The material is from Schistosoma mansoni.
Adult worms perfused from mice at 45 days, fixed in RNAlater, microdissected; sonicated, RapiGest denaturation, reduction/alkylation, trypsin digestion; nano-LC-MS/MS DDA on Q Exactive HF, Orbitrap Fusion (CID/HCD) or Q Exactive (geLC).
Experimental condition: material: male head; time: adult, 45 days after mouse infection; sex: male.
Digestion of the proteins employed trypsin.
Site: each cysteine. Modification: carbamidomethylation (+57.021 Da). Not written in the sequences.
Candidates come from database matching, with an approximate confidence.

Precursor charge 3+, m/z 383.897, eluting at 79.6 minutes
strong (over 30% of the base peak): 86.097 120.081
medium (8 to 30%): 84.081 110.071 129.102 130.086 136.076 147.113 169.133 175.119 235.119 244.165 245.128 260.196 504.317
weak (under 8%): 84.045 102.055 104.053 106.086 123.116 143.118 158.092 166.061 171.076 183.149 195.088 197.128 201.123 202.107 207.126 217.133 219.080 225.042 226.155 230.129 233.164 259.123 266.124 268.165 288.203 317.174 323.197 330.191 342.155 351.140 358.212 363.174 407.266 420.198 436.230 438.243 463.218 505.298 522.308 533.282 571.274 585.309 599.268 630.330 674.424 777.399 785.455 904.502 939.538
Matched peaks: y1 = 147.113, y2 = 260.196, y3 = 407.266, y4 = 504.317, y6 = 674.424, y7+++ = 268.165, y8 = 939.538, b5 = 533.282, y1-H2O = 129.102, y1-NH3 = 130.086, y7-NH3 = 785.455, b3-H2O = 330.191, a2 = 183.149, int(PF-CO) = 217.133, int(PH) = 235.119, int(PF) = 245.128, int(HQ) = 266.124, int(LPF) = 358.212, int(PHQG) = 420.198, int(HQGL) = 436.230, imm Q-NH3 = 84.045, imm K-NH3 = 84.081, imm L/I = 86.097, imm H = 110.071, imm F = 120.081
Candidate: IPHQGLPFLK
How sure: 99%
Close rivals: none close
Mods: none; Monoisotopic mass: 1148.6706 Da; Matched intensity: 67%; Protein match: DnaJ homolog subfamily B member 13 (G4VQD2); Location: 292-301; Organism: Schistosoma mansoni; Stretches of unproven order: I1-P2